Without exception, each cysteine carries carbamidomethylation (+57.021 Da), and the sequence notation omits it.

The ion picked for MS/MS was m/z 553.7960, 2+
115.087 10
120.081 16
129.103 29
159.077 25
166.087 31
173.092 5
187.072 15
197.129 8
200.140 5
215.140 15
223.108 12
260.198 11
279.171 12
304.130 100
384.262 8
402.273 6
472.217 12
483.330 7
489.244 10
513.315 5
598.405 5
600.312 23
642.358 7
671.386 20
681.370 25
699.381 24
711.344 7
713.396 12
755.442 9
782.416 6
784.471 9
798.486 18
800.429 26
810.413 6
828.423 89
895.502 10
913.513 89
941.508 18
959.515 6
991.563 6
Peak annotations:
166.087,y1 +F
279.171,y2 +I
991.563,y8
187.072,b2 +DA
472.217,b4 +ER
600.312,b5 +K
699.381,b6 +V
828.423,b7 +E
941.508,b8 +I
681.370,b6-H2O
810.413,b7-H2O
159.077,a2
671.386,a6
800.429,a7
913.513,a8
513.315,int(ERKV)
120.081,Imm-F
Plausible peptides: {"DAERKVEIF": 0.99}
PTMs: none
Formula: C49H79N13O16
Theoretical neutral mass: 1105.5768 Da
Precursor mass error: +0.6 ppm
Share of listed intensity explained: 58%
Backbone bonds with an ion: 7 of 8
From protein: Large ribosomal subunit protein eL13 (rpl-13, P91128)
Organism: Caenorhabditis elegans
Neutral mass: 1105.577 Da

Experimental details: The sample was prepared from Caenorhabditis elegans. Sample details: strain: syp-4::ha(ie29); gfp::cosa-1(meIs8); genotype: HA-tagged SYP-4, GFP-tagged COSA-1; material: meiotic nuclei from germline; time: young adult (48 hours after L1); medium: peptone-enriched nematode growth medium with E. coli OP50; treatment: bait: anti-HA antibody (SYP-4::HA); extract: anti-HA immunoprecipitation, in-gel digestion. Digestion: chymotrypsin.